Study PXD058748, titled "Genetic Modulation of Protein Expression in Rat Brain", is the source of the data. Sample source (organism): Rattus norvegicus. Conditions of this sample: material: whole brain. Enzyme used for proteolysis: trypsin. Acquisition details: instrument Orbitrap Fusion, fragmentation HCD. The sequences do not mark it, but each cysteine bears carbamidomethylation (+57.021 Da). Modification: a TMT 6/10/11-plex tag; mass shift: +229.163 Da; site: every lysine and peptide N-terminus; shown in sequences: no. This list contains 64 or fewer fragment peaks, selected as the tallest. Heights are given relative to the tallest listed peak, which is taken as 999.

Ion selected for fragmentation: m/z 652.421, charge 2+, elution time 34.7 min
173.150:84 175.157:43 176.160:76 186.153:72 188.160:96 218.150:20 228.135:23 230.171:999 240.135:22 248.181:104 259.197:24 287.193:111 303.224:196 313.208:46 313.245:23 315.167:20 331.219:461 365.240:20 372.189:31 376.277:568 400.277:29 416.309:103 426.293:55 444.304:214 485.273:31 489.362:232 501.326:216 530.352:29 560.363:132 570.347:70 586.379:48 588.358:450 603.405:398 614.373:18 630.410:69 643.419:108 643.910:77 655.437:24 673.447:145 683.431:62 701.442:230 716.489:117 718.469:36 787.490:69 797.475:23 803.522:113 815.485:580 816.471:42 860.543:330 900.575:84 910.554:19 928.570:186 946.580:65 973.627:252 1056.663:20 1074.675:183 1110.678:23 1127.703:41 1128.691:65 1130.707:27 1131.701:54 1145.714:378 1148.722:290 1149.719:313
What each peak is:
376.28  y1 +K
489.36  y2 +I
603.41  y3 +N
716.49  y4 +I
803.52  y5 +S
860.54  y6 +G
973.63  y7 +L
331.22  b1 +T
444.30  b2 +L
501.33  b3 +G
588.36  b4 +S
701.44  b5 +I
815.49  b6 +N
928.57  b7 +I
586.38  y3-NH3
426.29  b2-H2O
570.35  b4-H2O
683.43  b5-H2O
797.48  b6-H2O
910.55  b7-H2O
303.22  a1
416.31  a2
560.36  a4
673.45  a5
787.49  a6
900.58  a7
643.42  precursor-H2O++
643.91  precursor-NH3++
228.14  internal-IN
315.17  internal-SIN
372.19  internal-GSIN
230.17  cleaved tag
Proposed peptides:
1. TLGSINIK | very high
Molecular formula: C53[13C]8H108N12[15N]2O16
Monoisotopic mass: 1302.8277 Da
Intensity explained: 73%
Bonds covered: 7 of 7
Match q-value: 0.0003
Source protein: Malonyl-CoA-acyl carrier protein transacylase (Mcat, D3ZPF2)
Location: 281-288
Order taken from the database: none